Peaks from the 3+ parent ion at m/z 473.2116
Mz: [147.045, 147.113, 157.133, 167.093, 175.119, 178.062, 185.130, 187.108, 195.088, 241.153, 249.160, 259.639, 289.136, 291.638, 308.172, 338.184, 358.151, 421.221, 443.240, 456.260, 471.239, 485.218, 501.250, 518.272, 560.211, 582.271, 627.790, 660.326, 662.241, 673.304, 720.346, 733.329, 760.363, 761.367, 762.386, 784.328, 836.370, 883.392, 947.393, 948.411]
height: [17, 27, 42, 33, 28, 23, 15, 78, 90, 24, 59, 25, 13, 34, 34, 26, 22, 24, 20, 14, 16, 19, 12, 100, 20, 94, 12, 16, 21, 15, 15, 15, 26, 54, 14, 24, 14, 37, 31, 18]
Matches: {"YLGHYSDPM(ox)YR": 0.98}
Mods: oxidation on M9
Formula: C64H88N16O19S
Precursor error: -0.2 ppm
Share of listed intensity explained: 51%
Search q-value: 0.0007
Cleavage: one end was not made by the enzyme
Order not shown by the fragments: L2-H4, S6-D7
Ion assignments:
175.12 → y1
249.16 → a2
259.64 → y4-CH4SO(2+)
291.64 → y4(2+)
308.17 → LGH internal
338.18 → y2
358.15 → GHY internal
421.22 → y3-CH4SO
443.24 → a4
471.24 → b4
485.22 → y3
518.27 → y4-CH4SO
582.27 → y4
627.79 → y10(2+)
784.33 → y6
836.37 → b7
883.39 → y7-CH4SO
947.39 → y7

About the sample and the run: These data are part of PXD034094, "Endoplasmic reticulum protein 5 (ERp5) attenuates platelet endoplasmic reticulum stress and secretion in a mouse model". Species: Mus musculus. Conditions of this sample: genotype: wild type; material: platelet releasate; treatment: thrombin 0.5 U/ml; time: 5 min; sex: male. Digestion protease: trypsin. Tandem mass spectra were obtained on Q Exactive HF by means of HCD fragmentation.